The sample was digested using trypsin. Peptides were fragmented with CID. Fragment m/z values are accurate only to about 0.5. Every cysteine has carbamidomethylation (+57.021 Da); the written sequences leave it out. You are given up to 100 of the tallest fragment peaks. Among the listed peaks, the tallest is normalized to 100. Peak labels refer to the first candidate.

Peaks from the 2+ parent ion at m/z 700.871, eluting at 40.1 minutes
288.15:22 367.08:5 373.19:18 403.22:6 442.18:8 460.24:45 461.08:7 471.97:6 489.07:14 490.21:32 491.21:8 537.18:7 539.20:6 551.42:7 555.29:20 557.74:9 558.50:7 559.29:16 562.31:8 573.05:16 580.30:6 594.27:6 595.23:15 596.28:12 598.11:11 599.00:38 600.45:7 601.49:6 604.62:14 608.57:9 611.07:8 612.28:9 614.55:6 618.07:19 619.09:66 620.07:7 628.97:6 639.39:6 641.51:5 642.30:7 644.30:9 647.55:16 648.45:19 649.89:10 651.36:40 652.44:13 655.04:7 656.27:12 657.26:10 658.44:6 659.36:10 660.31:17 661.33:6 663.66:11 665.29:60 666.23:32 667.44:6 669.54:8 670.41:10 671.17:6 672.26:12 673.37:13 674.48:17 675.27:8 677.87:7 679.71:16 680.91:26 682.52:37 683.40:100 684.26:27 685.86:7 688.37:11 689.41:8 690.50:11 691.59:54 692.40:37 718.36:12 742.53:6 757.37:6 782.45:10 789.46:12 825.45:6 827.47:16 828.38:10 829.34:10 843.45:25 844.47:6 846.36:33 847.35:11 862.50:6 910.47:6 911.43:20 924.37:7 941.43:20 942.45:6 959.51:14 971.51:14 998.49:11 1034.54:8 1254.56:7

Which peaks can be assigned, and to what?
683.40 b8 | 619.09 y5 | 665.29 b8-H2O | 691.59 parent-H2O^2 | 846.36 y8 | 490.21 y4 | 666.23 b8-H2O+i | 684.26 b8+i | 555.29 b6 | 941.43 y9-H2O | 911.43 b10 | 959.51 y9 | 718.36 y6 | 789.46 y7 | 998.49 b11 | 847.35 y8+i | 782.45 b9 | 612.28 b7 | 442.18 b5 | 491.21 y4+i | 551.42 y11^2 | 620.07 y5+i | 537.18 b6-H2O | 1254.56 b13 | 594.27 b7-H2O | 403.22 y3

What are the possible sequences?
EAVAALGAVESQQK (99%)

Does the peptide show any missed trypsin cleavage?
None present.

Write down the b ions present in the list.
b5, b6, b7, b8, b9, b10, b11 and b13.